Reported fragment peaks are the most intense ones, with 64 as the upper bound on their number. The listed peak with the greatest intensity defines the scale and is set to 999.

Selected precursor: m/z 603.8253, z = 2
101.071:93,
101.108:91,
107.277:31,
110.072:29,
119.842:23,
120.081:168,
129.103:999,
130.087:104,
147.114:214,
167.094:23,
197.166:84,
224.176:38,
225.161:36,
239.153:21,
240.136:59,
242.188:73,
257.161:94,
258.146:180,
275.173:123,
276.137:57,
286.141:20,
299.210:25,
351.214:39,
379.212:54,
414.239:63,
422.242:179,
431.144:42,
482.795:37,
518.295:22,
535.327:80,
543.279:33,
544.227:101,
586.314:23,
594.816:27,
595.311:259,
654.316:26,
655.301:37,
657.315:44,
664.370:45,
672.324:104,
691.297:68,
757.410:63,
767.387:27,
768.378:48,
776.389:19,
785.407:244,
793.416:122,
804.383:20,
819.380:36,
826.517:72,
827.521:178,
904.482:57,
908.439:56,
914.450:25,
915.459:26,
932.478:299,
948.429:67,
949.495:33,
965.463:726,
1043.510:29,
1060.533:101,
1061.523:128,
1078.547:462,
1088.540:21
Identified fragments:
m/z 147.114: y1 +K
m/z 275.173: y2 +Q
m/z 422.242: y3 +F
m/z 535.327: y4 +L
m/z 664.370: y5 +E
m/z 793.416: y6 +E
m/z 908.439: y7 +D
m/z 965.463: y8 +G
m/z 1078.547: y9 +L
m/z 242.188: b2 +KL
m/z 299.210: b3 +G
m/z 414.239: b4 +D
m/z 543.279: b5 +E
m/z 672.324: b6 +E
m/z 785.407: b7 +L
m/z 932.478: b8 +F
m/z 1060.533: b9 +Q
m/z 129.103: y1-18
m/z 130.087: y1-17
m/z 257.161: y2-18
m/z 258.146: y2-17
m/z 518.295: y4-17
m/z 776.389: y6-17
m/z 948.429: y8-17
m/z 1061.523: y9-17
m/z 224.176: b2-18
m/z 225.161: b2-17
m/z 654.316: b6-18
m/z 655.301: b6-17
m/z 768.378: b7-17
m/z 915.459: b8-17
m/z 1043.510: b9-17
m/z 101.108: a1
m/z 757.410: a7
m/z 904.482: a8
m/z 594.816: precursor-18^2
m/z 595.311: precursor-17^2
m/z 276.137: int(FQ)
m/z 286.141: int(LGD)
m/z 431.144: int(GDEE)
m/z 101.071: immonium Q
m/z 120.081: immonium F
Putative peptide: KLGDEELFQK, probability 0.99
Mods: none | Chemical formula: C54H87N13O18 | Share of listed intensity explained: 84% | Backbone bonds with an ion: 9 of 9 | Protein match: 4Fe-4S ferredoxin-type, iron-sulphur binding domain protein (DEACI_0458, A0A8S0W6G6) | Order not fixed by the main ion series: none

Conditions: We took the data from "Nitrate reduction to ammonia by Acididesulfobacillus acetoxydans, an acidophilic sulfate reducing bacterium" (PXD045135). Organism: Acididesulfobacillus acetoxydans. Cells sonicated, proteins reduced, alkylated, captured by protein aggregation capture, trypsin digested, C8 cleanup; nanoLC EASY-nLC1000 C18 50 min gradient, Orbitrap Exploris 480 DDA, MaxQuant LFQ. The sample: strain: DSM 29876; material: cells; medium: anoxic basal medium with glycerol and yeast extract; time: mid-exponential phase; treatment: nitrate as electron acceptor (20 mM nitrate). Digestion was done with trypsin. Instrument used: Orbitrap Exploris 480. Fragmentation used: HCD.